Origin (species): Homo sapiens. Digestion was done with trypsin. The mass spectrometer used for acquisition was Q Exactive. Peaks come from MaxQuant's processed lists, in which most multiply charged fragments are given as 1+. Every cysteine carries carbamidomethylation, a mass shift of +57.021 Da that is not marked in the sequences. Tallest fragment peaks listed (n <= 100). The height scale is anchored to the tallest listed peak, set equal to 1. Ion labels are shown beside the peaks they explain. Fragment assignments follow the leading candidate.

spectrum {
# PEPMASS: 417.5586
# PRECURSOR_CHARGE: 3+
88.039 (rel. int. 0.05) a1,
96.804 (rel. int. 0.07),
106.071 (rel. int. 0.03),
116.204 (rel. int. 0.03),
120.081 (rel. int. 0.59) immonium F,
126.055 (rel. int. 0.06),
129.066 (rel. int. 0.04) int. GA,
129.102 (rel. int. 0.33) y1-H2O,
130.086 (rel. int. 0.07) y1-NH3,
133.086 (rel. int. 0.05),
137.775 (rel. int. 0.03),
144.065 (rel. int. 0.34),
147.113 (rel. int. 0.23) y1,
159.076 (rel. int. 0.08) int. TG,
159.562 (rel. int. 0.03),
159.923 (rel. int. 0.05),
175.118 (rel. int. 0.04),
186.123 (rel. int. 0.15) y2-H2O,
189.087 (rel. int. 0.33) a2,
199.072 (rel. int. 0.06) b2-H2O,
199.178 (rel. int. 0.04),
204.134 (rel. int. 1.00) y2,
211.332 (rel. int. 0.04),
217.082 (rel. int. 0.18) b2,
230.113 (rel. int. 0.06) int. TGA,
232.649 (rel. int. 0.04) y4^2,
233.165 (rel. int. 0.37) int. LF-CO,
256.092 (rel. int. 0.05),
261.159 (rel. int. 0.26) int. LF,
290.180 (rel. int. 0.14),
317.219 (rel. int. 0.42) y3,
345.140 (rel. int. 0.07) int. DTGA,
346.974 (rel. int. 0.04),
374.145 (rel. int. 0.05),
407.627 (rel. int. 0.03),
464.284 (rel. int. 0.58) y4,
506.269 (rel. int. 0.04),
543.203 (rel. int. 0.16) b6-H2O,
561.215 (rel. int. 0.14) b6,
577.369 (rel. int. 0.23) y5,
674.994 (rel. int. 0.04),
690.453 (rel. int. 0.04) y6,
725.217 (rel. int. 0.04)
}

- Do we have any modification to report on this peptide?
  No.

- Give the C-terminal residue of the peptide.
  The residue is lysine (K).

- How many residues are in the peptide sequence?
  Its length is 12 residues.

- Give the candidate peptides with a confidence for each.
  DTDTGALLFIGK [99%]

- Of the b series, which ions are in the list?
  b2 and b6.

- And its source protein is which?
  Pigment epithelium-derived factor (SERPINF1, P36955), residues 400 to 411 (shared; other genes: 1).

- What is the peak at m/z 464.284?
  The ion observed at m/z 464.284 is y4. It represents the last 4 residues (FIGK), charge 1+.

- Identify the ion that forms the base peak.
  The peak at m/z 204.134 comes from y2, that is, the last 2 residues (GK), charge 1+.